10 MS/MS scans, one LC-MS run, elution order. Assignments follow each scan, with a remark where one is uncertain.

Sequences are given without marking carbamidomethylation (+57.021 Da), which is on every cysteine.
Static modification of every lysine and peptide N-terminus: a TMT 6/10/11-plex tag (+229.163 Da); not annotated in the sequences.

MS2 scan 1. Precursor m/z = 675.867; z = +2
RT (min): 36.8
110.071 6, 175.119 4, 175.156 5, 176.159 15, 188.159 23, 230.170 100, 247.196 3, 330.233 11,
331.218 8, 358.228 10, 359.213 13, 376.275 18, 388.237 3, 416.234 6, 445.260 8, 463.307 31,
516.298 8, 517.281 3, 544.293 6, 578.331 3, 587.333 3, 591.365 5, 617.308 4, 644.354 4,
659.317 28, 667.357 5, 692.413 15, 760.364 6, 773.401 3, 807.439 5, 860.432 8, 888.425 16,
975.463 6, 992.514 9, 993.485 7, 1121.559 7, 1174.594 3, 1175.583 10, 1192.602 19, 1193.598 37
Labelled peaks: 376.275 y(1), 463.307 y(2), 578.331 y(3), 358.228 b(1), 445.260 b(2), 516.298 b(3), 644.354 b(4), 773.401 b(5), 888.425 b(6), 975.463 b(7), 330.233 a(1), 860.432 a(6), 667.357 p-17^2, 230.170 cleaved tag
Top candidate: QSAQEDSK - fairly confident, 90%
Probably mixed in: EGQDTQSK, charge 2, m/z 675.87; its peaks: 416.234 b(2), 544.293 b(3), 591.365 y(3), 659.317 b(4), 692.413 y(4), 760.364 b(5), 807.439 y(5), 992.514 y(7)

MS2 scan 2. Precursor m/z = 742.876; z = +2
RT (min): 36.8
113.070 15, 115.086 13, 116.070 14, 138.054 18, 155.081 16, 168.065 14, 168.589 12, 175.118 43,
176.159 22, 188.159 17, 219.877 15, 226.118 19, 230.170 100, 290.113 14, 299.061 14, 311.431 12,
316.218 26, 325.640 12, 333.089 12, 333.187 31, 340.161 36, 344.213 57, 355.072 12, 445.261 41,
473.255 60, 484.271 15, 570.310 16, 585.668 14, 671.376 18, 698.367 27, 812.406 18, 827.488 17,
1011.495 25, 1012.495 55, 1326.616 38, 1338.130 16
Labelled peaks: no ion series assigned
Top candidate: no reliable match

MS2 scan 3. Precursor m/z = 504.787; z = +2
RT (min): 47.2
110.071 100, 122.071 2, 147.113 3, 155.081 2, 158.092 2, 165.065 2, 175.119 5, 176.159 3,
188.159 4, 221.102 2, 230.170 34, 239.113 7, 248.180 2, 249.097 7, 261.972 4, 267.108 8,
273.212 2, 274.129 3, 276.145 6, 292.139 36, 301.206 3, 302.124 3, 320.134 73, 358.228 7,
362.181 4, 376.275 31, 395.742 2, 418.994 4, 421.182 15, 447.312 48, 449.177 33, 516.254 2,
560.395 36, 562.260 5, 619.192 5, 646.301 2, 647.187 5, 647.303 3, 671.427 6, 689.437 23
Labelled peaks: no ion series assigned
Top candidate: no confident match

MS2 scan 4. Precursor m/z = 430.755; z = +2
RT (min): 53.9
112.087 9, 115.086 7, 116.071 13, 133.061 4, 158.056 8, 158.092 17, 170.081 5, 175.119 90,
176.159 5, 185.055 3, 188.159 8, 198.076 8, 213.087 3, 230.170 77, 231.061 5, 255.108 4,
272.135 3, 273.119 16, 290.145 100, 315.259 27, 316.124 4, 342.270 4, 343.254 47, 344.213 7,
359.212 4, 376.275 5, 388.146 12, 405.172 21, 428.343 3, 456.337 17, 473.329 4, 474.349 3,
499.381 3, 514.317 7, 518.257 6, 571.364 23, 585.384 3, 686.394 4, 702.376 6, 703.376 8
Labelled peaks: no ion series assigned
Top candidate: no peptide assigned

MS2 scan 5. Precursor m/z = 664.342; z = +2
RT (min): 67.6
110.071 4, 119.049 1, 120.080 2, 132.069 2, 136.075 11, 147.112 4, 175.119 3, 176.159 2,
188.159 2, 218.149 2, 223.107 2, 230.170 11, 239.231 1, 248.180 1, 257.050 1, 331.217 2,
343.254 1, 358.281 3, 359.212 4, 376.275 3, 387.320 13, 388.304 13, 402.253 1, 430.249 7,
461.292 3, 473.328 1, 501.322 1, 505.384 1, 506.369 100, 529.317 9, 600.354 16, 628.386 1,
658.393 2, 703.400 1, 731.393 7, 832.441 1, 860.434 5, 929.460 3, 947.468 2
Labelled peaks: no ion series assigned
Top candidate: no peptide assigned

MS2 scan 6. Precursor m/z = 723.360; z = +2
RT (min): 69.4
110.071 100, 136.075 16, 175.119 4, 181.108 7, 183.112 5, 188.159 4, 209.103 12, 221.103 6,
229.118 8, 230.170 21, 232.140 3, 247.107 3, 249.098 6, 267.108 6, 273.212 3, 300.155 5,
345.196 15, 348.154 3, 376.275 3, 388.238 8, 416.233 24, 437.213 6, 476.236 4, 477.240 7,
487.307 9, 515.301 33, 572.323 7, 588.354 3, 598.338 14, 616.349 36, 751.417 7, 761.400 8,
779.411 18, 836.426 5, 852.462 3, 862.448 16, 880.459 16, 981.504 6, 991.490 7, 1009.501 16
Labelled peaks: no ion series assigned
Top candidate: unidentified

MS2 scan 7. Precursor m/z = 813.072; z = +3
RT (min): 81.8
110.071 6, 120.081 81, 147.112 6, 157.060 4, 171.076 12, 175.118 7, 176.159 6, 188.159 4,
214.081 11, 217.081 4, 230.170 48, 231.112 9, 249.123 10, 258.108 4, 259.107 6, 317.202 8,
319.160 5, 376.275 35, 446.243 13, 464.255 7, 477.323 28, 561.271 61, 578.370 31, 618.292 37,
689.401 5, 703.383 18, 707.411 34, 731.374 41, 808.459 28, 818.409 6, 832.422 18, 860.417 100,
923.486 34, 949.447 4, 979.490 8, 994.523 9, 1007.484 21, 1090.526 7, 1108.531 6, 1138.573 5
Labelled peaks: no ion series assigned
Top candidate: unidentified

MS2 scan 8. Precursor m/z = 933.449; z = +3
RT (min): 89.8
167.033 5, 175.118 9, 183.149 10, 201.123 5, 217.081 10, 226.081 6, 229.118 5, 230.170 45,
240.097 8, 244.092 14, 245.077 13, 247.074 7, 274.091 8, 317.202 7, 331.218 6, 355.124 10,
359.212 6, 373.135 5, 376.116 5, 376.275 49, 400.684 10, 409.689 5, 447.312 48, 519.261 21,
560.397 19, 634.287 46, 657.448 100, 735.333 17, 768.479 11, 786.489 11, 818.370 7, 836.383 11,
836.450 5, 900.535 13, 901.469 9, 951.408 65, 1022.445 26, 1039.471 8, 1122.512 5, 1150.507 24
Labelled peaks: no ion series assigned
Top candidate: unidentified

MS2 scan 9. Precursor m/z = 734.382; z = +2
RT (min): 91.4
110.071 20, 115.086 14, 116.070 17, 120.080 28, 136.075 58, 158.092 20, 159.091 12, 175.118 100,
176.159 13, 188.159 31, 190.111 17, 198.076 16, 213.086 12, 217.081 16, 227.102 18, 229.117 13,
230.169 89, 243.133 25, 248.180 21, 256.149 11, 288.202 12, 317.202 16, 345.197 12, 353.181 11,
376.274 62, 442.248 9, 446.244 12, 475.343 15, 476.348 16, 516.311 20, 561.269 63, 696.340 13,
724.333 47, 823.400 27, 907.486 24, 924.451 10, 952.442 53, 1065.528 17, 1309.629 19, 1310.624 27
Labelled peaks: no ion series assigned
Top candidate: none found

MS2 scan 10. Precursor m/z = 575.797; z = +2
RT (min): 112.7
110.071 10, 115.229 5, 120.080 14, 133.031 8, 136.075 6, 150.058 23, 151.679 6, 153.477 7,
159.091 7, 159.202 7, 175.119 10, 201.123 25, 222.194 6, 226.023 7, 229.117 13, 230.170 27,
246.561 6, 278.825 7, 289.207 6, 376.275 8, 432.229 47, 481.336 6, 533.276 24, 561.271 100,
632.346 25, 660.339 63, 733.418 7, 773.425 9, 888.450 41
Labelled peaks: no ion series assigned
Top candidate: not identified

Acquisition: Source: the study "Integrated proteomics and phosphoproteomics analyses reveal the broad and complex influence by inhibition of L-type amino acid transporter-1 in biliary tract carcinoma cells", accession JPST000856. Species of origin: Homo sapiens. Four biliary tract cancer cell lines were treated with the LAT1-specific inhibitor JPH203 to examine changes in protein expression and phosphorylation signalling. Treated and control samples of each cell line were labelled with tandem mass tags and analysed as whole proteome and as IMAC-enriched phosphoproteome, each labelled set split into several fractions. Sample conditions: strain: KKU-100; material: biliary tract cancer cells; extract: whole proteome. Proteolysis was carried out with trypsin. What were the spectra measured on? Q Exactive.